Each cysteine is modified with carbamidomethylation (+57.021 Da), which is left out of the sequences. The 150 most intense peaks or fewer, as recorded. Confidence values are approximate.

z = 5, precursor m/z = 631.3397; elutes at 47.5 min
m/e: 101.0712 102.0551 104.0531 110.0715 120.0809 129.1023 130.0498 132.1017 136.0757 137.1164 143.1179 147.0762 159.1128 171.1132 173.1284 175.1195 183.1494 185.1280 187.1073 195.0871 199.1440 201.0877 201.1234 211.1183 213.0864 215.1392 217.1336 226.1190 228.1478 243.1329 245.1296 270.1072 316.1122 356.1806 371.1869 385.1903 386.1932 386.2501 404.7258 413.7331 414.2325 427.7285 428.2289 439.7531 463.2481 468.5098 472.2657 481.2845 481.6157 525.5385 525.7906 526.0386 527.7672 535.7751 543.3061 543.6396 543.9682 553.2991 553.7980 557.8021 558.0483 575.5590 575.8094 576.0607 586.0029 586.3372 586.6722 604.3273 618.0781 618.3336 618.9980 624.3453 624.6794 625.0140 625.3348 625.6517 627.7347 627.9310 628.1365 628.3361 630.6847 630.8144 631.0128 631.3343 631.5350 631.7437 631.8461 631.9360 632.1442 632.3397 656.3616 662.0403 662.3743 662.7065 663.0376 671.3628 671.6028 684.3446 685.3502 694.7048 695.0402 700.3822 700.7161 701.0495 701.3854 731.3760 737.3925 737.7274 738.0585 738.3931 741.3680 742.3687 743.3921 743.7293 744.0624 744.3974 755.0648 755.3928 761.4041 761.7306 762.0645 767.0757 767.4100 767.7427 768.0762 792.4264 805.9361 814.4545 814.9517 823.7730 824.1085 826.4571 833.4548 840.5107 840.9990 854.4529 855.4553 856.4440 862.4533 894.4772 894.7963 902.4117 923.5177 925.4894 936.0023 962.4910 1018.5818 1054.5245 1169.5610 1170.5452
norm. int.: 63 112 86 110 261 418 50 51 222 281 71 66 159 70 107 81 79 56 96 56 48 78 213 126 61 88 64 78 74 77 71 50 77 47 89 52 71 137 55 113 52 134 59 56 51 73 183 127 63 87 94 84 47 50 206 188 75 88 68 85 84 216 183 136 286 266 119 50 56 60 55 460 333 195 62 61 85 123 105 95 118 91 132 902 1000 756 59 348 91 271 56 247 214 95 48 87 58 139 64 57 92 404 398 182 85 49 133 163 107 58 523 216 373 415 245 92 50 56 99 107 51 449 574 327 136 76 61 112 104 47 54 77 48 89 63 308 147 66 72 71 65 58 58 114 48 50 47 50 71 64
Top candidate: ARPFPDGLAEDIDKGEVSARQELKQRAR
Estimated probability: 99%
Could also be: -
Chemical formula: C134H222N44O44 | Theoretical neutral mass: 3151.6487 Da | Mass error: +4.3 ppm | Intensity explained: 64% | Bond coverage: 14 of 27 | Source protein: Elongation factor 2 (EEF2, P13639) | Organism: Homo sapiens | Observed mass: 3151.662 Da
Ions assigned: imm(Q) (101.07), imm(E) (102.06), imm(F) (120.08), int GL-CO (143.12), int VS-CO (159.11), int GL (171.11), y1 (175.12), int LA (185.13), int VS (187.11), int AE (201.09), b2-NH3 (211.12), int PD (213.09), int EL-CO (215.14), int PF-CO (217.13), b2 (228.15), int EL (243.13), int PF (245.13), int PDG (270.11), int AED (316.11), b7(2+) (371.19), y6(2+) (386.25), int IDKG (414.23), b8(2+) (427.73), b8(2+) M+1 (428.23), b9(2+) (463.25), b4 (472.27), y12(3+) (481.28), y12(3+) M+1 (481.62), b10(2+) (527.77), y14(3+) (543.31), y14(3+) M+1 (543.64), y15(3+) (586.00), y15(3+) M+1 (586.34), y15(3+) M+2 (586.67), y16(3+) (624.35), y16(3+) M+1 (624.68), y16(3+) M+2 (625.01), precursor-H2O(5+) (627.73), precursor-NH3(5+) (627.93), precursor-NH3(5+) M+1 (628.14), precursor-NH3(5+) M+2 (628.34), precursor(5+) (631.33), precursor(5+) M+1 (631.54), y17(3+) (662.04), y17(3+) M+1 (662.37), y17(3+) M+2 (662.71), y17(3+) M+3 (663.04), b6 (684.34), b6 M+1 (685.35), y18(3+) (700.38), y18(3+) M+1 (700.72), y18(3+) M+2 (701.05), y18(3+) M+3 (701.39), b7 (741.37), b7 M+1 (742.37), y19(3+) (743.39), y19(3+) M+1 (743.73), y19(3+) M+2 (744.06), y19(3+) M+3 (744.40), y20(3+) (767.08), y20(3+) M+1 (767.41), y20(3+) M+2 (767.74), y20(3+) M+3 (768.08), y14-NH3(2+) (805.94), y14(2+) (814.45), y14(2+) M+1 (814.95), y22(3+) (823.77), y22(3+) M+1 (824.11), a8 (826.46), b8 (854.45), b8 M+1 (855.46), y24(3+) (894.48), b9 (925.49), y16(2+) (936.00), b10 (1054.52), b11 (1169.56)

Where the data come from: The sample was sourced from Homo sapiens. Sample details: material: cell lysate; method: SILAC, Q Exactive; silac pair: MCF-10A vs MCF-7. The digesting enzyme was trypsin. Fragmentation method: HCD.